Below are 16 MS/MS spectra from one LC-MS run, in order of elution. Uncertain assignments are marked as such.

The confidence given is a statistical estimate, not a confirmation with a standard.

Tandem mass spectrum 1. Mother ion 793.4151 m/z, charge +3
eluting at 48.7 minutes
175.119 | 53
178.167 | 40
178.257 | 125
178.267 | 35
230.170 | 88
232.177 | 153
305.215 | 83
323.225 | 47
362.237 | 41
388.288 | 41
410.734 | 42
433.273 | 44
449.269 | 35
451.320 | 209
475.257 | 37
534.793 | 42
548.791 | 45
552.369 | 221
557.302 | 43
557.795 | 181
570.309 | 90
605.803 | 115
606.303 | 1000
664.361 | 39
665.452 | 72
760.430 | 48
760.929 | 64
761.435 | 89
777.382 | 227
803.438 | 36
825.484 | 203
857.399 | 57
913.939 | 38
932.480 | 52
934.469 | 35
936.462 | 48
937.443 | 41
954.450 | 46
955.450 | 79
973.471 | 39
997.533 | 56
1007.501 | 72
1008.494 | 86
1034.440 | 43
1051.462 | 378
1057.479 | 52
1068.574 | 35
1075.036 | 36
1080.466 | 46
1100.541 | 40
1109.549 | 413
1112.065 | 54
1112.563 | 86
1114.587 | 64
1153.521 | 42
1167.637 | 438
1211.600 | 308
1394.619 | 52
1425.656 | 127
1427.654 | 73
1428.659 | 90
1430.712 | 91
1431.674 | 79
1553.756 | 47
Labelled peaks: b8 2+ at 606.303; y8 at 1167.637; b8 at 1211.600; b12 2+ at 777.382; y2 at 552.369; y1 at 451.320; y4 at 825.484; tag ion at 305.215; b15-H2O 2+ at 955.450; y3 at 665.452; b13 2+ at 857.399; y6 at 997.533; b6-NH3 at 932.480; b12 at 1553.756; b7 2+ at 548.791; b5 2+ at 410.734; b1 at 362.237; b4 at 664.361; b14 2+ at 913.939; b6 2+ at 475.257; b5-NH3 at 803.438; b2 at 449.269
Interpretation: [+304.2071]-GSSQREFN[+0.9840]GLGDC[+57.0215]LTK[+304.2071]
Est. probability: 0.99
Explained intensity: 49%; Backbone bonds with an ion: 12 of 15; Precursor neutral mass: 2377.223 Da; Order not fixed by the main ion series: S3-Q4, G9-L10, G11-D12

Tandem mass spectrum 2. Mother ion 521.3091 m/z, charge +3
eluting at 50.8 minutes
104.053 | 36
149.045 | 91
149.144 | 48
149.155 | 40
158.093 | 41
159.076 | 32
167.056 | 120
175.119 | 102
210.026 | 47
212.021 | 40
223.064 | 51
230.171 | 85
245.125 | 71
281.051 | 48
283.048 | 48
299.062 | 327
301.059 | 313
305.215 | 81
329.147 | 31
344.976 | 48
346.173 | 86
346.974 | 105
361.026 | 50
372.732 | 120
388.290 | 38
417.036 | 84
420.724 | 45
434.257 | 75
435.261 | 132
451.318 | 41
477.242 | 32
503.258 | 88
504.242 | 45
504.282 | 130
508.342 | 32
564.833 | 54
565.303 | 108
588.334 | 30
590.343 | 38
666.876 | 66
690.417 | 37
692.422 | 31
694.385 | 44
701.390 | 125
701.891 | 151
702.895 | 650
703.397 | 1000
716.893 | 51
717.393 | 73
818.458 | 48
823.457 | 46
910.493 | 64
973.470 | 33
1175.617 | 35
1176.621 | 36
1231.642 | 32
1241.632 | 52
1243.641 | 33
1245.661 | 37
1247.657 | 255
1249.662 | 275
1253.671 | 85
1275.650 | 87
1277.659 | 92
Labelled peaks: -
Interpretation: unknown
Precursor neutral mass: 1560.905 Da

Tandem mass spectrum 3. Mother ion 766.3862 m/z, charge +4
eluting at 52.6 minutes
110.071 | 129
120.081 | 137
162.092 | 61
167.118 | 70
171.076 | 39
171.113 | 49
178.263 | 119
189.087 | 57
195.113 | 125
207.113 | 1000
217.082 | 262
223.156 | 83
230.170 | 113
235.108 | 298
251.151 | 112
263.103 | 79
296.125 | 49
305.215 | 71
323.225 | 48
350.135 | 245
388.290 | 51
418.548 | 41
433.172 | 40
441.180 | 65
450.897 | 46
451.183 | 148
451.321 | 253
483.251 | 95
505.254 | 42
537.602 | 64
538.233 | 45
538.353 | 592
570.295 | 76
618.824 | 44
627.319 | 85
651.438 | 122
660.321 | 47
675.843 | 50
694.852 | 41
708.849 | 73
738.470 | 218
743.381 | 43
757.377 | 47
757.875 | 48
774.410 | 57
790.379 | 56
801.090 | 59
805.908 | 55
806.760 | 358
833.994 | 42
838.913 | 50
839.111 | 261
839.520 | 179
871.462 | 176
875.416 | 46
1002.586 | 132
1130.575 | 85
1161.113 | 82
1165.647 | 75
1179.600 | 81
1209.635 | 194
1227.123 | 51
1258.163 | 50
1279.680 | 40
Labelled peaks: a2 at 207.113; y2 at 538.353; y15 3+ at 806.760; b2 at 235.108; internal DT at 217.082; y16 3+ at 839.111; y1 at 451.321; b3 at 350.135; y4 at 738.470; y15 2+ at 1209.635; y5 at 839.520; y17 3+ at 871.462; b4 at 451.183; Imm-F at 120.081; y6 at 1002.586; Imm-H at 110.071; internal PP at 195.113; y3 at 651.438; y14 2+ at 1161.113; internal FD at 263.103; y7 at 1165.647; tag ion at 305.215; internal PP-CO at 167.118; internal NYY at 441.180; internal TS at 189.087; y14 3+ at 774.410; y16 2+ at 1258.163; internal PPPMD at 538.233; y8 at 1279.680; b4-H2O at 433.172; internal TS-H2O at 171.076
Interpretation: SFDTPPPPMDEK[+304.2071]HNYYTSISK[+304.2071]
Est. probability: 0.90
Explained intensity: 73%; Backbone bonds with an ion: 14 of 20; Precursor neutral mass: 3061.516 Da; Order not fixed by the main ion series: S1-F2, P8-H13

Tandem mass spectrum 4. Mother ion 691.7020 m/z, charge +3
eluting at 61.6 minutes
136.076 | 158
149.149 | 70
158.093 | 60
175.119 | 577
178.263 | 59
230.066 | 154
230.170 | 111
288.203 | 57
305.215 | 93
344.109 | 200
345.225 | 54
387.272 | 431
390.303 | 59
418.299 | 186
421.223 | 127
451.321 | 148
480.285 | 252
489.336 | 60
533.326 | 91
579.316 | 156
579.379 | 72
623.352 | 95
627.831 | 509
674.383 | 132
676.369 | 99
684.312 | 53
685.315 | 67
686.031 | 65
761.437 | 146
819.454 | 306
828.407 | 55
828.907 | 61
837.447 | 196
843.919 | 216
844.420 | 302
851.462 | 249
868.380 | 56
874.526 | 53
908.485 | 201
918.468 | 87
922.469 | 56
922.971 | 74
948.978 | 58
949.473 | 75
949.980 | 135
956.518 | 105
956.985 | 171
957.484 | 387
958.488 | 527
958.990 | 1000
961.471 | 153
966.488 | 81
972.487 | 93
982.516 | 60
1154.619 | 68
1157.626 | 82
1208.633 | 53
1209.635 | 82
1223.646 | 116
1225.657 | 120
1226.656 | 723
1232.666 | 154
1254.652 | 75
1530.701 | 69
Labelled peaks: -
Interpretation: no peptide assigned
Precursor neutral mass: 2072.084 Da

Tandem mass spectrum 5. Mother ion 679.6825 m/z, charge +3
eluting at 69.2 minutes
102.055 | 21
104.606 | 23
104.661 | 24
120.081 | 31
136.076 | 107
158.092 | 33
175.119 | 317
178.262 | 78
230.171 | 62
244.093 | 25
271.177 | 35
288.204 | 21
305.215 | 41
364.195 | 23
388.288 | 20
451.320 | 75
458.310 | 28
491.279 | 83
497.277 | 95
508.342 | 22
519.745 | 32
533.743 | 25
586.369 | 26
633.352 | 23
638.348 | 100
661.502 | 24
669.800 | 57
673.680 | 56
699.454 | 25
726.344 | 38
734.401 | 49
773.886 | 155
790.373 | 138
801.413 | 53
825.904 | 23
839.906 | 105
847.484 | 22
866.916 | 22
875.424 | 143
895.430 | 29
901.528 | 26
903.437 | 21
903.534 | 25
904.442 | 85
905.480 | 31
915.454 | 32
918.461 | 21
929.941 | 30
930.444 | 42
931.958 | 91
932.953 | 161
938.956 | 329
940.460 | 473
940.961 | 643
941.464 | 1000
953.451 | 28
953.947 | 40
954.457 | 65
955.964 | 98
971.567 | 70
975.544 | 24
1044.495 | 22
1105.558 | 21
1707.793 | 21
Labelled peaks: y1 at 175.119; y13 2+ at 773.886; Imm-Y at 136.076; b3 at 638.348; b2 at 491.279; y9 at 971.567; precursor-H2O 3+ at 673.680; b4 at 801.413; tag ion at 305.215; y2-NH3 at 271.177; y1-NH3 at 158.092; b5 at 915.454; Imm-F at 120.081; y4 at 458.310; y5 at 586.369; y6 at 699.454; y2 at 288.204; Imm-E at 102.055; y10-NH3 at 1105.558
Interpretation: [+304.2071]-GEFYNEASNLQVAIR + a sodium ion in place of a proton (+21.982 Da) (site open)
Est. probability: 0.90
Precursor neutral mass: 2036.026 Da

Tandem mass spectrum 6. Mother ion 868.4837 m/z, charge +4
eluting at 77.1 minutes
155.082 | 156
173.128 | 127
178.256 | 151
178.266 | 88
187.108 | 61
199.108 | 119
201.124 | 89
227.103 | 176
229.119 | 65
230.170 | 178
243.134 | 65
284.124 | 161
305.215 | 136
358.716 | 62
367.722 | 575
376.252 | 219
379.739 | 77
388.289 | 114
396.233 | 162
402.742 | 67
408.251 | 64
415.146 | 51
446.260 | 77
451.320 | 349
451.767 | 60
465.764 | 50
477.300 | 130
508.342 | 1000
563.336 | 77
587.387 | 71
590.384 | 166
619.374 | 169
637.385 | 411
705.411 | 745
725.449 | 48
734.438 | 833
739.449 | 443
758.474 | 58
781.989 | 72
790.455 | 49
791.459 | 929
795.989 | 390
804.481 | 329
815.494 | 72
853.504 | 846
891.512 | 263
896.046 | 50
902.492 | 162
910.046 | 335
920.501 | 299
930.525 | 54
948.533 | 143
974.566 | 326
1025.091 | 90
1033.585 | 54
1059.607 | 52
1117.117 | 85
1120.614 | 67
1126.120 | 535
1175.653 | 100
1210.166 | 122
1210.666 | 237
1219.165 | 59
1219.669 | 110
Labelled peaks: y2 at 508.342; y5 at 791.459; b11 2+ at 853.504; y4 at 734.438; b4 at 705.411; y4 2+ at 367.722; b16 2+ at 1126.120; b9 2+ at 739.449; y3 at 637.385; b10 2+ at 795.989; y1 at 451.320; b12 2+ at 910.046; b5 at 804.481; b13 2+ at 974.566; y6 at 920.501; b6 at 891.512; b18-NH3 2+ at 1210.666; b1 at 376.252; internal PE at 227.103; y3-H2O at 619.374; b3 at 590.384; y6-H2O at 902.492; y5 2+ at 396.233; internal EGP at 284.124; internal GP at 155.082; b7 at 948.533; tag ion at 305.215; b2 at 477.300; internal SL-CO at 173.128; b18-H2O 2+ at 1210.166; internal PE-CO at 199.108; b18 2+ isotope at 1219.669; b17 2+ at 1175.653; b14 2+ at 1025.091; internal SL at 201.124; b16-H2O 2+ at 1117.117; internal GPK[+304.2071] at 587.387; y8 at 1120.614; internal IE at 243.134; internal ID at 229.119; y4-H2O 2+ at 358.716; internal VS at 187.108; b18 2+ at 1219.165; internal PK[+304.2071]LD at 758.474; y7 at 1033.585; b7-H2O at 930.525; b15-H2O 2+ at 1059.607
Interpretation: [+304.2071]-ATIDVSGPK[+304.2071]LDIETSDVSLEGPEGK[+304.2071] at M+1
Est. probability: 0.99
Explained intensity: 90%; Backbone bonds with an ion: 22 of 24; Precursor neutral mass: 3469.906 Da (M+1 peak); Order not fixed by the main ion series: P8-K9, S15-D16

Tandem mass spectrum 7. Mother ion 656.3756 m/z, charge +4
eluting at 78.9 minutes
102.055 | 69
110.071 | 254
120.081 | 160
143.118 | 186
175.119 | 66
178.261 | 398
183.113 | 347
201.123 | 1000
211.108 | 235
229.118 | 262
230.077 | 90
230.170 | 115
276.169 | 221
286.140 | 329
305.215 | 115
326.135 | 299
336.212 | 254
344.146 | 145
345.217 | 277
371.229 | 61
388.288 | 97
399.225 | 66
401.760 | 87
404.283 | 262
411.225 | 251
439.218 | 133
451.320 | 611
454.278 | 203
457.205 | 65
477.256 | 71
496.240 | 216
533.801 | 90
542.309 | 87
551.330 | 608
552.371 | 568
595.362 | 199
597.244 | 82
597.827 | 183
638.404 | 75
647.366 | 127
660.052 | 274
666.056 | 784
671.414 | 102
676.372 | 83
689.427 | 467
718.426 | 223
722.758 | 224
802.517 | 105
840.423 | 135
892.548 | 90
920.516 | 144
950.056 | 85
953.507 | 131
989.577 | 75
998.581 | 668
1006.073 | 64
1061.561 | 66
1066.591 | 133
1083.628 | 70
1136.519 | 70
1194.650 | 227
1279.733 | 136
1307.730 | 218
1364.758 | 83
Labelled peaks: a2 at 201.123; y15 3+ at 666.056; y15 2+ at 998.581; y1 at 451.320; y2 at 552.371; y3 at 689.427; internal DIG at 286.140; b3-H2O at 326.135; y3 2+ at 345.217; b2 at 229.118; Imm-H at 110.071; y3-H2O 2+ at 336.212; b2-H2O at 211.108; y17 3+ at 722.758; b5-H2O at 496.240; y13 3+ at 595.362; b3 at 344.146; b4-H2O at 439.218; tag ion at 305.215; y4 at 802.517; y3-H2O at 671.414; y13 2+ at 892.548; y4 2+ at 401.760; y14 2+ at 950.056; y15-H2O 2+ at 989.577; y17 2+ at 1083.628; a1 at 102.055; internal DIGI at 399.225
Interpretation: EVDIGIPDATGRLEILQIHTK[+304.2071]
Est. probability: 0.99
Explained intensity: 57%; Backbone bonds with an ion: 10 of 20; Precursor neutral mass: 2621.473 Da; Order not fixed by the main ion series: E1-V2, G5-I6, A9-Q17

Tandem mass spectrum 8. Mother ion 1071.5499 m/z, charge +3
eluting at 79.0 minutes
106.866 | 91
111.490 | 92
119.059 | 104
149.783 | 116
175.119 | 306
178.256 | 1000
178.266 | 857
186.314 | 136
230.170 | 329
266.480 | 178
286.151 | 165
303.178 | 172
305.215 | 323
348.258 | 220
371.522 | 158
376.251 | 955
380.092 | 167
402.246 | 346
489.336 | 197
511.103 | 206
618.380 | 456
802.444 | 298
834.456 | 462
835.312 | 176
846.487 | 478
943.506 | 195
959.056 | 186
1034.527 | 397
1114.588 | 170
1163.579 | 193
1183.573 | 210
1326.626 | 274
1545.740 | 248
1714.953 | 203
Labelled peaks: b1 at 376.251; b5 at 846.487; b9 2+ at 834.456; b3 at 618.380; y9 at 1034.527; y3 at 402.246; tag ion at 305.215; y1 at 175.119; y7 at 802.444; y11 at 1326.626; a1 at 348.258; y17 2+ at 1183.573; b2 at 489.336; b11 2+ at 943.506; y10 at 1163.579; y2 at 303.178; y2-NH3 at 286.151
Interpretation: [+304.2071]-AIEIDNK[+304.2071]C[+57.0215]DFAYETMGTIEVQR at M+1
Est. probability: 0.99
Explained intensity: 56%; Backbone bonds with an ion: 12 of 21; Precursor neutral mass: 3211.628 Da (M+1 peak); Order not fixed by the main ion series: I4-D5, N6-D9, F10-A11, T14-M15, G16-E19

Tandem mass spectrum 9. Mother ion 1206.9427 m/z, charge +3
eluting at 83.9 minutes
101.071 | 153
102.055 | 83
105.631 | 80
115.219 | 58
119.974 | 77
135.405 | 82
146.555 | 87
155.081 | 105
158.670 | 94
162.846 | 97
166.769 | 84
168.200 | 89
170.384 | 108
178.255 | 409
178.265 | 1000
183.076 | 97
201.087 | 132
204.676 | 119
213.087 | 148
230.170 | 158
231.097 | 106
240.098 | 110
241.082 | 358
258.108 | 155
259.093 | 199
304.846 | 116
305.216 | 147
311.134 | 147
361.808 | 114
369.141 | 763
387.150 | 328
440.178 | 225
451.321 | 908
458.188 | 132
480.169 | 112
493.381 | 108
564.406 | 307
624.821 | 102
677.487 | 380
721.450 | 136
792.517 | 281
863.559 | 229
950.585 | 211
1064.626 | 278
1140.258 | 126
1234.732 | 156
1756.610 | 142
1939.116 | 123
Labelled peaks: y1 at 451.321; b3-H2O at 369.141; y3 at 677.487; b2-H2O at 241.082; b3 at 387.150; y2 at 564.406; y4 at 792.517; y7 at 1064.626; y5 at 863.559; b4-H2O at 440.178; y6 at 950.585; b2 at 259.093; y9 at 1234.732; internal EQ at 258.108; Imm-Q at 101.071; internal PD at 213.087; tag ion at 305.216; b4 at 458.188; internal AE at 201.087; internal EQ-H2O at 240.098; a2 at 231.097; internal AE-H2O at 183.076; a1 at 102.055
Interpretation: EEQAEPDGTEDADK[+304.2071]SAYLMGLNSADLLK[+304.2071]
Est. probability: 0.90
Explained intensity: 60%; Backbone bonds with an ion: 11 of 27; Precursor neutral mass: 3617.806 Da; Order not fixed by the main ion series: E5-M19, G20-L21

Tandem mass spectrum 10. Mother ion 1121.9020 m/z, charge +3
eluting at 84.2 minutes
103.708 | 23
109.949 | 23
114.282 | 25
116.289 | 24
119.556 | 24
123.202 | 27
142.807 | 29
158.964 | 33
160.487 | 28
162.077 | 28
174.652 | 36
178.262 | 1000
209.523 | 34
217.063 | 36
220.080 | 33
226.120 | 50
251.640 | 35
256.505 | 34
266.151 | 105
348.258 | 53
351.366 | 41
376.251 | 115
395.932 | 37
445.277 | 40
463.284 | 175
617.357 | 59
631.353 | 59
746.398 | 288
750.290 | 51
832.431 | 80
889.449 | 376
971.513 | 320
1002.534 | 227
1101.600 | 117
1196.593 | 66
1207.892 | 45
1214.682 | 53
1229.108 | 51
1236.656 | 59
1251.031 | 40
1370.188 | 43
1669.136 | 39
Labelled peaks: y11 at 889.449; b7 at 971.513; b5 at 746.398; y12 at 1002.534; b2 at 463.284; y13 at 1101.600; b1 at 376.251; internal PPA at 266.151; y10 at 832.431; y25 2+ at 1196.593; b10 at 1236.656; y7 at 631.353; b4 at 617.357; a1 at 348.258; y14 at 1214.682; internal PQ at 226.120; b2-H2O at 445.277
Interpretation: [+304.2071]-ASPGEPQPPAPDTSSFDYLVIGGGSGGLASAR at M+1
Est. probability: 0.90
Explained intensity: 55%; Backbone bonds with an ion: 12 of 31; Precursor neutral mass: 3362.684 Da (M+1 peak); Order not fixed by the main ion series: P3-G4, P6-Q7, P8-A10, P11-Y18, G23-S25, G26-R32

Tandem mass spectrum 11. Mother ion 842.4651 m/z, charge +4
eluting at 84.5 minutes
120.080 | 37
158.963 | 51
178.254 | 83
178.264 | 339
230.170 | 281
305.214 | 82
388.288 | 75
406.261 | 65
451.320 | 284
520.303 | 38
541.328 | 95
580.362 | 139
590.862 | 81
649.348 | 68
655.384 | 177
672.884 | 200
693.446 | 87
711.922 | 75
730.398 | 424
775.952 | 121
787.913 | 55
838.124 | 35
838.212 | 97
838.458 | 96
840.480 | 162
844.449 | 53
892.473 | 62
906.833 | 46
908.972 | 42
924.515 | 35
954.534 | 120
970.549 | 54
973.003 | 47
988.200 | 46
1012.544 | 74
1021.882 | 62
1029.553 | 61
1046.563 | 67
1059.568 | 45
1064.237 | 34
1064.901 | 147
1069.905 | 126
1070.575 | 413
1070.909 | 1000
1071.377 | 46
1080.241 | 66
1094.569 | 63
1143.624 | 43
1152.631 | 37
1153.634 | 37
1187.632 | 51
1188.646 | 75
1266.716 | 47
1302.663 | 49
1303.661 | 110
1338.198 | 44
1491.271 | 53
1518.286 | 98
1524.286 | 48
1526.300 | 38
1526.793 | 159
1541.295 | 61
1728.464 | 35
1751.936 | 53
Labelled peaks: y9 2+ at 730.398; y1 at 451.320; y8 2+ at 672.884; b6 2+ at 655.384; b9 2+ at 840.480; y2 at 580.362; b8 2+ at 775.952; b11 2+ at 954.534; precursor-NH3 4+ at 838.212; precursor-NH3 4+ isotope at 838.458; b4 2+ at 541.328; y3 at 693.446; tag ion at 305.214; b5 2+ at 590.862; b7 2+ at 711.922; y7 at 1188.646; b3 at 649.348; b1 at 406.261; y14 2+ at 1029.553; y10 2+ at 787.913; y5 at 970.549; y11 2+ at 844.449; y13 2+ at 973.003; y17 3+ at 906.833; y12 2+ at 908.972; b2 at 520.303; Imm-F at 120.080
Interpretation: [+304.2071]-TNEK[+304.2071]VELQELN[+0.9840]DRFANYIEK[+304.2071]
Est. probability: 0.99
Explained intensity: 41%; Backbone bonds with an ion: 17 of 19; Precursor neutral mass: 3365.831 Da; Order not fixed by the main ion series: F14-A15, N16-Y17

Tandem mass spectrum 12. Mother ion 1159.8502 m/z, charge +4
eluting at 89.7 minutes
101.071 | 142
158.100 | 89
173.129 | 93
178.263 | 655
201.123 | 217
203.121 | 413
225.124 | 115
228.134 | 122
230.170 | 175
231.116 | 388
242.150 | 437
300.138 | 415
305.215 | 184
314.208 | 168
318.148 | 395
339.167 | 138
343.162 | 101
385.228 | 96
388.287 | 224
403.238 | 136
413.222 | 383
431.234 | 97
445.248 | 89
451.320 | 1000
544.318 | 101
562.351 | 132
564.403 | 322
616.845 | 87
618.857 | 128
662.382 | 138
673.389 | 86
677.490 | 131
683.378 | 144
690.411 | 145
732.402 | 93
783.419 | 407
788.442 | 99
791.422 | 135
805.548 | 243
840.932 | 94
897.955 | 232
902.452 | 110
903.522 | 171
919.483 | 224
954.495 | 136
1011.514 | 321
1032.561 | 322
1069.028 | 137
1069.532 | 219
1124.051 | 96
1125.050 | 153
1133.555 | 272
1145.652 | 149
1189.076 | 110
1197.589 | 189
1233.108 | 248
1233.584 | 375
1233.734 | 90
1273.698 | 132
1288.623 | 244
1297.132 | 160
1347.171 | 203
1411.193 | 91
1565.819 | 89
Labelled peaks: y1 at 451.320; internal LQ at 242.150; b3-H2O at 300.138; a2 at 203.121; y10 2+ at 783.419; b3 at 318.148; b2 at 231.116; b4-H2O at 413.222; y2 at 564.403; y14 2+ at 1011.514; y18 2+ at 1233.108; y19-NH3 2+ at 1288.623; y4 at 805.548; y12 2+ at 897.955; y15 2+ isotope at 1069.532; internal SL at 201.123; y17 2+ at 1197.589; tag ion at 305.215; internal SLL at 314.208; y19 2+ at 1297.132; internal QEK[+304.2071] at 690.411; y8 2+ at 683.378; Imm-Q at 101.071; internal K[+304.2071]ND at 662.382; y15 2+ at 1069.028; y13 2+ at 954.495; a4 at 403.238; internal EK[+304.2071]ND at 791.422; internal EK[+304.2071] at 562.351; y3 at 677.490; y7 2+ at 618.857; internal QV at 228.134; y17-NH3 2+ at 1189.076; internal NDL at 343.162; b5 at 544.318; b11 2+ at 788.442; b4 at 431.234; y16-H2O 2+ at 1124.051; y11 2+ at 840.932; internal SL-CO at 173.129; y10 at 1565.819
Interpretation: MVSLLQEK[+304.2071]NDLQLQVQAEQDNLNDAEERC[+57.0215]DQLIK[+304.2071]
Est. probability: 0.99
Explained intensity: 69%; Backbone bonds with an ion: 20 of 33; Precursor neutral mass: 4635.372 Da; Order not fixed by the main ion series: M1-V2, Q6-L11, Q12-V15, E18-Q19, A25-E26, R28-D30

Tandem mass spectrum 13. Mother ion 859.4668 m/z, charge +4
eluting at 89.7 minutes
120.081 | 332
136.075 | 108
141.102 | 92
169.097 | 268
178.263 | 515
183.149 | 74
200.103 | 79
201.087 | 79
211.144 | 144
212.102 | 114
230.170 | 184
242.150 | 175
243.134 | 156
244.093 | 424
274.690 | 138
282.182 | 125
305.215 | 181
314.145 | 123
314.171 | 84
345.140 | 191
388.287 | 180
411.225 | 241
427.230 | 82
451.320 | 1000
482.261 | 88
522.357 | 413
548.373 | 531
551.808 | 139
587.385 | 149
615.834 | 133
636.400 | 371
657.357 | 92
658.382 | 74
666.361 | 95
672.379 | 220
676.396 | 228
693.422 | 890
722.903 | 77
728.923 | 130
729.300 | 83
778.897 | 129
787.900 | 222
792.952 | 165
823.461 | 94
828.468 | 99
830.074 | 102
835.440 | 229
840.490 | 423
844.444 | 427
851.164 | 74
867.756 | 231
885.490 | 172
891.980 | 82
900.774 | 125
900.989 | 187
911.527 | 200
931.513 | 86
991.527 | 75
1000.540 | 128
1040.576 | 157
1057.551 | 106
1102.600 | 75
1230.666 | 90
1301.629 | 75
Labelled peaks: y1 at 451.320; y4 at 693.422; b13 2+ at 844.444; b2 at 244.093; y5 at 840.490; y2 at 522.357; y3 at 636.400; Imm-F at 120.081; internal PA at 169.097; internal PALE at 411.225; b13-H2O 2+ at 835.440; y4-NH3 at 676.396; b12 2+ at 787.900; y6 at 911.527; b3 at 345.140; b14 2+ at 900.989; tag ion at 305.215; internal QI at 242.150; y7 at 1040.576; internal LE at 243.134; internal PGK[+304.2071] at 587.385; b12-H2O 2+ at 778.897; b16 2+ at 1000.540; internal PAL at 282.182; internal QAN at 314.145; internal NP at 212.102; b17 2+ at 1057.551; b10 2+ at 666.361; y5-NH3 at 823.461; internal PA-CO at 141.102; b10-H2O 2+ at 657.357; internal PALEA at 482.261; b6 at 931.513; internal ALE at 314.171; b14-H2O 2+ at 891.980; internal IQAN at 427.230; internal EA at 201.087; internal QA at 200.103; b16-H2O 2+ at 991.527
Interpretation: DQTPGK[+304.2071]GTLEDQIIQANPALEAFGNAK[+304.2071]
Est. probability: 0.99
Explained intensity: 69%; Backbone bonds with an ion: 16 of 26; Precursor neutral mass: 3433.838 Da; Order not fixed by the main ion series: D1-Q2, P4-K6, G7-E10, D11-Q12, Q15-A16, P18-L20

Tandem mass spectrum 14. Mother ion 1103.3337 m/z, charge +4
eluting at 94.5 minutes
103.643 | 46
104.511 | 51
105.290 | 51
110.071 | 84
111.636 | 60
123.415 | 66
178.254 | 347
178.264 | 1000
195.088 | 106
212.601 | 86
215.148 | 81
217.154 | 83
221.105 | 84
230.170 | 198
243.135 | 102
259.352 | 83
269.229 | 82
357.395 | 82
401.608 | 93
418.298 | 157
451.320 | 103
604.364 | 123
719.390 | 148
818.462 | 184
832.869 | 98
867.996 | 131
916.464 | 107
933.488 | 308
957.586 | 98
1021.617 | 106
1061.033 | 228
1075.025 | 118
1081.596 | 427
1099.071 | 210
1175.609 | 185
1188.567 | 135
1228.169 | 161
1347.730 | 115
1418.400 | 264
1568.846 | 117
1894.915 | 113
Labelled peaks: y18 2+ at 1081.596; b6 at 933.488; b8 at 1175.609; b5 at 818.462; y21 2+ at 1228.169; b1 at 418.298; b4 at 719.390; y13 2+ at 867.996; b3 at 604.364; b17 2+ at 1075.025; y1 at 451.320; Imm-H at 110.071
Interpretation: [+304.2071]-LADDVDLEQVANETHGHVGADLAALC[+57.0215]SEAALQAIRK[+304.2071] at M+1
Est. probability: 0.90
Explained intensity: 33%; Backbone bonds with an ion: 11 of 35; Precursor neutral mass: 4409.306 Da (M+1 peak); Order not fixed by the main ion series: A2-D3, L7-E8, Q9-H15, G16-H17, G19-A23, A24-R35

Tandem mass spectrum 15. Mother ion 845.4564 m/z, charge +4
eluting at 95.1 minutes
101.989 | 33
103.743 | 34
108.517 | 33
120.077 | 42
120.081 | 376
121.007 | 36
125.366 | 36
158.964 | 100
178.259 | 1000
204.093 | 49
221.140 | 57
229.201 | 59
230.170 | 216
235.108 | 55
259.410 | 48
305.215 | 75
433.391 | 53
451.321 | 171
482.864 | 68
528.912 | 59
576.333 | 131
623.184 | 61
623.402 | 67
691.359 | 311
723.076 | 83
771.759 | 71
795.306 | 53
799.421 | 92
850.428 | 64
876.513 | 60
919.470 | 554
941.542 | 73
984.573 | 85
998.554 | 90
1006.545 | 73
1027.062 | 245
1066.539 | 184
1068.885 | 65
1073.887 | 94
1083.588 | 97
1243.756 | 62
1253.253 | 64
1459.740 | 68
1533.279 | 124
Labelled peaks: b6 at 919.470; Imm-F at 120.081; b4 at 691.359; y13 2+ at 1027.062; b7 at 1066.539; y1 at 451.321; b3 at 576.333; y12 2+ at 998.554; y6 at 984.573; tag ion at 305.215; y15 3+ at 771.759; y20 2+ at 1459.740; y3 at 623.402; y10 2+ at 876.513; internal YA at 235.108
Interpretation: [+304.2071]-GVDDLDFFIGDEAIEK[+304.2071]PTYATK[+304.2071] with a sodium ion in place of a proton (+21.982 Da); the site is not settled
Est. probability: 0.90
Precursor neutral mass: 3377.796 Da

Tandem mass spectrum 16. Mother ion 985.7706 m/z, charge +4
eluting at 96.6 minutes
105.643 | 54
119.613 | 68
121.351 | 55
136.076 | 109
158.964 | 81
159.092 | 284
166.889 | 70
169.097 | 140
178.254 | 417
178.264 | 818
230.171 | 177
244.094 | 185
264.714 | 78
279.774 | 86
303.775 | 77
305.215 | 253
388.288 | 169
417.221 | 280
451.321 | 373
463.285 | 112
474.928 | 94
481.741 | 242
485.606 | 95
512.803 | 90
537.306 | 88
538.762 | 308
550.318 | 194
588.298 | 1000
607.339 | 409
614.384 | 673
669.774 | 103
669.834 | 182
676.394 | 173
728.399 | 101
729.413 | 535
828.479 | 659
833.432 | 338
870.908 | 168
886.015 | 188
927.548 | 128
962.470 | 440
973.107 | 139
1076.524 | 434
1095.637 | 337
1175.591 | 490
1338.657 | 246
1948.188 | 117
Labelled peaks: y2 at 614.384; y4 at 828.479; y3 at 729.413; b9 at 1175.591; b7 at 962.470; b8 at 1076.524; b4 at 607.339; y1 at 451.321; b6 at 833.432; y7 at 1095.637; Imm-W at 159.092; tag ion at 305.215; b10 at 1338.657; b3 at 550.318; y10 2+ at 886.015; internal EN at 244.094; internal K[+304.2071]EN at 676.394; internal PA at 169.097; y5 at 927.548; b2 at 463.285; Imm-Y at 136.076
Interpretation: [+304.2071]-GTSGPEENVYSEWLESVK[+304.2071]ENPAVVDYK[+304.2071] at M+1
Est. probability: 0.99
Explained intensity: 57%; Backbone bonds with an ion: 15 of 26; Precursor neutral mass: 3939.053 Da (M+1 peak); Order not fixed by the main ion series: G1-T2, P5-E6, S11-V17, K18-N20, P21-A22

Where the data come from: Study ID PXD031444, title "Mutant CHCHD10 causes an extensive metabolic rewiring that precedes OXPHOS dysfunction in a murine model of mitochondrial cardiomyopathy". The sample is from Mus musculus. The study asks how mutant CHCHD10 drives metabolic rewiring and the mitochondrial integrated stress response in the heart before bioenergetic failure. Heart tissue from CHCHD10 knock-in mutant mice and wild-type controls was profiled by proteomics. The sample: material: heart. Peptides were produced with trypsin as the protease. The measurements used Orbitrap Fusion Lumos as the mass spectrometer and HCD for fragmentation.